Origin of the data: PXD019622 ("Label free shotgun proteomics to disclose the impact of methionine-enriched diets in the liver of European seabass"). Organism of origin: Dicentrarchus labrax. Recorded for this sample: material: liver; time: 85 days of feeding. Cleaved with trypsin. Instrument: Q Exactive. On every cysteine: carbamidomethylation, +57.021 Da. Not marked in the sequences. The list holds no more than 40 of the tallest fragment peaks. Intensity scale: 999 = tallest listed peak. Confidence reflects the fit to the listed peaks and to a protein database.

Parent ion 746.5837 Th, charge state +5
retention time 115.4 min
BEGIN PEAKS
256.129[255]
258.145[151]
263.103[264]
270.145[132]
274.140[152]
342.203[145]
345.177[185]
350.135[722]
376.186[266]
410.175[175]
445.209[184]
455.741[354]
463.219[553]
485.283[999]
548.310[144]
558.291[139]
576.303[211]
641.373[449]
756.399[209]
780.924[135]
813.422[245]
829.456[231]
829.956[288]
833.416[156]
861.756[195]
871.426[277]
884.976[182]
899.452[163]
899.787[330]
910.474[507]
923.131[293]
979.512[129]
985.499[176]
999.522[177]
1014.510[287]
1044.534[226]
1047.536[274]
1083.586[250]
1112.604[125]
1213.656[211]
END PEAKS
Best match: ISFDLLSSVALSGTNHEGDQPPHLTLKDDGVPVNR
Certainty: 0.90
PTMs: none
Calculated mass: 3727.8806 Da
Error: +0.4 ppm
Share of listed intensity explained: 74%
Bonds covered: 15 of 34
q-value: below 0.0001
Ions assigned: 256.129 = internal SSV-H2O, 258.145 = internal SVA, 263.103 = internal FD, 274.140 = internal SSV, 342.203 = internal DLL, 345.177 = internal SSVA, 350.135 = internal SFD, 376.186 = internal FDL, 445.209 = b(4)-H2O, 463.219 = b(4), 485.283 = y(4), 548.310 = a(5), 558.291 = b(5)-H2O, 576.303 = b(5), 641.373 = y(6), 756.399 = y(7), 780.924 = y(14) 2+, 829.456 = y(15) 2+, 829.956 = y(15) 2+ isotope, 861.756 = y(24) 3+, 871.426 = y(8), 884.976 = y(16)-NH3 2+, 899.452 = y(25) 3+, 899.787 = y(25) 3+ isotope, 923.131 = y(26) 3+, 979.512 = y(18) 2+, 999.522 = y(9), 1112.604 = y(10), 1213.656 = y(11)